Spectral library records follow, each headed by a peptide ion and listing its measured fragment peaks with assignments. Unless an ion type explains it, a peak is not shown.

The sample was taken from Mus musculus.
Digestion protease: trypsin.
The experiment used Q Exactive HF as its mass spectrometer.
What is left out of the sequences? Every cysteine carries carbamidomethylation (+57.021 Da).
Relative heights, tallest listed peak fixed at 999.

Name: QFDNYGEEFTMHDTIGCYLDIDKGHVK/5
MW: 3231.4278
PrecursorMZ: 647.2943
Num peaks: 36
102.055 231 immonium E
110.072 47 immonium H
120.081 373 immonium F
129.102 129 y1-H2O
130.086 82 y1-NH3
136.076 999 immonium Y
147.113 137 y1
159.076 44 int. GE-CO
187.071 150 int. GE
230.077 31 int. DN
246.181 39 y2
259.108 33 b2-NH3
398.737 37 y7^2
456.250 39 y8^2
487.193 81 b4-H2O
505.204 281 b4
512.795 30 y9^2
568.356 31 y5
594.325 46 y10^2
624.305 37 y16^3
651.243 88 b5-NH3
683.380 49 y6
701.670 43 y18^3
702.850 158 y12^2
725.286 30 b6
750.694 137 y19^3
793.708 82 y20^3
796.471 37 y7
836.721 32 y21^3
867.432 44 y15^2
867.931 88 y15^2 iso1
911.497 154 y8
935.956 35 y16^2
1024.578 35 y9
1025.579 41 y9 iso1
1187.634 29 y10
Confidence: 99%

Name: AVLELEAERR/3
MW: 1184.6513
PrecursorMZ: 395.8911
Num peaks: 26
102.055 38 immonium E
112.087 30 immonium R-NH3
143.118 622 a2
166.113 35 y2^2
171.113 183 b2
175.119 139 y1
185.165 32 int. VL-CO
213.159 21 int. VL
215.139 123 int. LE-CO
243.134 155 int. LE
266.153 55 y4^2
330.674 32 y5^2
331.218 68 y2
356.218 18 int. LEL
387.216 260 y6^2
442.733 52 y7-H2O^2
451.738 219 y7^2
508.280 999 y8^2
514.272 49 y4-NH3
531.300 22 y4
557.815 62 y9^2
643.315 42 y5-NH3
660.344 27 y5
756.400 50 y6-NH3
773.425 35 y6
885.440 30 y7-NH3
Confidence: 99%

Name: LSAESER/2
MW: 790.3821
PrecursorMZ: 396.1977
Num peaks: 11
159.076 67 int. SA
173.129 380 a2
175.119 264 y1
183.113 103 b2-H2O
201.123 220 b2
374.166 67 y3-NH3
391.193 311 y3
520.237 224 y4
591.273 574 y5
660.295 97 y6-H2O
678.306 999 y6
Confidence: 99%

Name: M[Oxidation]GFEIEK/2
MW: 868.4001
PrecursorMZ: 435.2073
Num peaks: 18
102.055 185 immonium E
120.081 999 immonium F
129.102 377 y1-H2O
130.086 282 y1-NH3
147.113 392 y1
205.064 59 b2
258.145 163 y2-H2O
276.156 179 y2
288.133 45 b3-CH4SO
389.239 141 y3
403.207 640 p-CH4SO^2
417.176 119 b4-CH4SO
500.270 146 y4-H2O
518.283 196 y4
530.262 59 b5-CH4SO
659.302 45 b6-CH4SO
665.347 109 y5
722.371 213 y6
Confidence: 99%